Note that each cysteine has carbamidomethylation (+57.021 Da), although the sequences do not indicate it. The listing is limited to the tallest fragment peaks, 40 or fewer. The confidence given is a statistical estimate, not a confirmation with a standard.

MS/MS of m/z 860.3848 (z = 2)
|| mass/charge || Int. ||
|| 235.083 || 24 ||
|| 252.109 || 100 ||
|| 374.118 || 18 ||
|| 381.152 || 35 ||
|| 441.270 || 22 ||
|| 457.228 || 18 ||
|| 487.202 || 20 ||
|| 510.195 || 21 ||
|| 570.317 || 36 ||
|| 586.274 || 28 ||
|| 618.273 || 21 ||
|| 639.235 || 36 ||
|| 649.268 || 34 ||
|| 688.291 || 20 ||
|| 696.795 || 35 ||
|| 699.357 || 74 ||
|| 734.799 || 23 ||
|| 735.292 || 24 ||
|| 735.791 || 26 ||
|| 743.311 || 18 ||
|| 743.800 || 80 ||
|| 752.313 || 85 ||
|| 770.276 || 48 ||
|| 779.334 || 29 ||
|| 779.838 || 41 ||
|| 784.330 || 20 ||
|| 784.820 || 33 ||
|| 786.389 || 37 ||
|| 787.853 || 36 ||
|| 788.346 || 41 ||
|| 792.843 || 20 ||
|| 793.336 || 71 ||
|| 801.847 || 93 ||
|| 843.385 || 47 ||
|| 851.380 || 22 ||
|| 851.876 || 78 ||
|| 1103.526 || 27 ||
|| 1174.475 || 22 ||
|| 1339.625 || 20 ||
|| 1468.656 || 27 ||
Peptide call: NHEEEMKEFSNQVV [confident, 99%]
Modified residues: none
Formula: C72H110N20O27S
Backbone bonds with an ion: 9 of 13
Neutral mass: 1718.755 Da
Assigned peaks:
1339.625: y11
1468.656: y12
252.109: b2
381.152: b3
510.195: b4
639.235: b5
770.276: b6
1174.475: b9
688.291: b11(2+)
752.313: b12(2+)
801.847: b13(2+)
235.083: b2-NH3
743.311: b12-H2O(2+)
743.800: b12-NH3(2+)
792.843: b13-H2O(2+)
793.336: b13-NH3(2+)
851.380: precursor-H2O(2+)
851.876: precursor-NH3(2+)

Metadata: Recorded for this sample: run type: standard. Tandem mass spectra were obtained by HCD. Material: synthetic peptides.